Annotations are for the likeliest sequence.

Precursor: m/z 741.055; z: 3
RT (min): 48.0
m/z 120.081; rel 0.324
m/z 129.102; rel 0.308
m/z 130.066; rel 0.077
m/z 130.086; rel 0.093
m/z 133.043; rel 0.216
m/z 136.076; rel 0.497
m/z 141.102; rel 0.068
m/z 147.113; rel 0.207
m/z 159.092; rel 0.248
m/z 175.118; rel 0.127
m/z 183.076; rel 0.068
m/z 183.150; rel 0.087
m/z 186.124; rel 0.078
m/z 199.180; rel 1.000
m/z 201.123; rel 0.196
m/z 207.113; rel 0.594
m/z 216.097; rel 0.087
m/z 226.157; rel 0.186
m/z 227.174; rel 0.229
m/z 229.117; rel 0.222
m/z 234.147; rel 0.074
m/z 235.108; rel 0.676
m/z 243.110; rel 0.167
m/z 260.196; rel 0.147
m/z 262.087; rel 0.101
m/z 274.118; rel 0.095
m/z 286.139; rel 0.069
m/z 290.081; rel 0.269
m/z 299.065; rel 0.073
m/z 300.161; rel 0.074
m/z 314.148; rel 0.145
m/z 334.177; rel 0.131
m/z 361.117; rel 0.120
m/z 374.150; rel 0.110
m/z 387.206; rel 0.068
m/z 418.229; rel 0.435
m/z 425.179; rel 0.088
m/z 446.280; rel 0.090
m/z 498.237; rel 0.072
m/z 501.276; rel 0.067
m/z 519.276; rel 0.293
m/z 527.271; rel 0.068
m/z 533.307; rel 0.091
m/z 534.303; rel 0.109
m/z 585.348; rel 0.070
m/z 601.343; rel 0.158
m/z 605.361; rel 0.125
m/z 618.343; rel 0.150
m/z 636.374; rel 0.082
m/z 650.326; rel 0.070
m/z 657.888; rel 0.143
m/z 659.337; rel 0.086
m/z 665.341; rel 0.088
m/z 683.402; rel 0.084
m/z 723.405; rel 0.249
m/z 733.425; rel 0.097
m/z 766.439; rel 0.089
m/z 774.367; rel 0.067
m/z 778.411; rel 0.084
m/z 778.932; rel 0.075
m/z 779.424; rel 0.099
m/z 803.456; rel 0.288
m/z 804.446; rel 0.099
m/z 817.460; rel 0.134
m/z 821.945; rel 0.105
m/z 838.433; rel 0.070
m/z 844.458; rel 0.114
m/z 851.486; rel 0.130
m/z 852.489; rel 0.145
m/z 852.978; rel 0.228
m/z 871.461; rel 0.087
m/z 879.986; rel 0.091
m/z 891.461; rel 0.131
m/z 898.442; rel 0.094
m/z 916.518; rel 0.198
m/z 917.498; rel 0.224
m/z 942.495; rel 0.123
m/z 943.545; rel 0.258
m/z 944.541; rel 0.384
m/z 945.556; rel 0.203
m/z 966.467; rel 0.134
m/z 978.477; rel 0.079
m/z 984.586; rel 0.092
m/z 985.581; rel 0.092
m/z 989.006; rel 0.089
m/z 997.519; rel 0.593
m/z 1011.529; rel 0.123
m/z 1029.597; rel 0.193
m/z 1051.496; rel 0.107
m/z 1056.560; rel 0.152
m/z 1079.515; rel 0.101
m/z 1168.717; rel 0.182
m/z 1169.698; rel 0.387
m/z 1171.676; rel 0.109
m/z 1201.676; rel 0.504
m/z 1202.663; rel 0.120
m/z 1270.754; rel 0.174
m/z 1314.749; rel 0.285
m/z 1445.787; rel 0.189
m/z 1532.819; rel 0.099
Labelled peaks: y1+ at 147.113 | y2+ at 234.147 | y4+ at 418.229 | y5+ at 519.276 | y6+ at 618.343 | y7+ at 803.456 | y11+ at 1201.676 | y11++ at 601.343 | y12+ at 1314.749 | y12++ at 657.888 | y13+ at 1445.787 | y13++ at 723.405 | y15++ at 844.458 | y16++ at 879.986 | b2+ at 235.108 | b3+ at 334.177 | y1-H2O+ at 129.102 | y1-NH3+ at 130.086 | y5-H2O+ at 501.276 | y14-NH3++ at 778.932 | y16-NH3++ at 871.461 | b17-NH3++ at 942.495 | a2+ at 207.113 | LGD internal at 286.139 | ANQ internal at 314.148 | NQM internal at 374.150 | imm. Y at 136.076
Best candidate: AYVEANQMLGDLIK(cam)VTPSSK, high
PTMs: carbamidomethylation on K14 | Chemical formula: C97H161N25O32S | Intensity explained: 36% | Cleavages seen: 13 of 19 | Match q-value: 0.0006 | Observed mass: 2220.143 Da | Order not shown by the fragments: A1-Y2, N6-Q7, G10-I13, P17-S18

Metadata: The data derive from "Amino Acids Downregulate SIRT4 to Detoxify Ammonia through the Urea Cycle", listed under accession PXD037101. The analysed material came from Mus musculus. Experimental condition: material: liver; extract: carbamyl-lysine peptide immunoenrichment. For digestion, trypsin was used. The mass spectrometer used was Orbitrap Fusion Lumos, with HCD as the fragmentation method.